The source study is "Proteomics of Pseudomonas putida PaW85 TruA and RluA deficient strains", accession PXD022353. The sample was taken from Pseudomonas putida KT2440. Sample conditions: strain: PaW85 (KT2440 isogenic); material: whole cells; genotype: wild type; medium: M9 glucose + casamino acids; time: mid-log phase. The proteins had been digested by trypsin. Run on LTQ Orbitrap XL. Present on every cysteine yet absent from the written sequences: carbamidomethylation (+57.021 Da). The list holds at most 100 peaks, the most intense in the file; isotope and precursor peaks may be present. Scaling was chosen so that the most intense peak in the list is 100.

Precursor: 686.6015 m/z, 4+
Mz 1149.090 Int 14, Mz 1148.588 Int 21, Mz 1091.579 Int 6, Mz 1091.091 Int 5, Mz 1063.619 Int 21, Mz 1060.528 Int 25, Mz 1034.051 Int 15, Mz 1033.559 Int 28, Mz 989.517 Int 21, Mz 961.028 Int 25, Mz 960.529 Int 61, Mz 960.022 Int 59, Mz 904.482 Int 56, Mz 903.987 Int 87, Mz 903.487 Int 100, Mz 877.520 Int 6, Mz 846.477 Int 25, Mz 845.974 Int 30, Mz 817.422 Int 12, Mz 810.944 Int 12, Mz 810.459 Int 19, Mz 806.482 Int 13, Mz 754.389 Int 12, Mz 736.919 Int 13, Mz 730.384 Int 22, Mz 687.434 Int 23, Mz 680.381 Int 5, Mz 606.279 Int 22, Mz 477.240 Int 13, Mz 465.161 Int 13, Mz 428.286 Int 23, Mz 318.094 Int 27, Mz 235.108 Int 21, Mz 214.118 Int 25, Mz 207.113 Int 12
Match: GGVFSDDFIDAFIELKSEEEIKVR
P(correct): 90%
Other possibilities: none found
Modifications: none; Monoisotopic mass: 2742.3752 Da; Matched intensity: 75%; Cleavages seen: 11 of 23; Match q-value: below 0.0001; Organism: Pseudomonas putida
Peak identities: y8 (989.517) | y11 2+ (680.381) | y12 2+ (736.919) | y13 2+ (810.459) | y14 2+ (845.974) | y15 2+ (903.487) | y16 2+ (960.022) | y17 2+ (1033.559) | y18 2+ (1091.091) | y19 2+ (1148.588) | b3 (214.118) | int. FS-CO (207.113) | int. FS (235.108) | int. SDD (318.094) | int. FSDD (465.161) | y14 2+ iso1 (846.477) | y15 2+ iso1 (903.987) | y15 2+ iso2 (904.482) | y16 2+ iso1 (960.529) | y16 2+ iso2 (961.028) | y19 2+ iso1 (1149.090)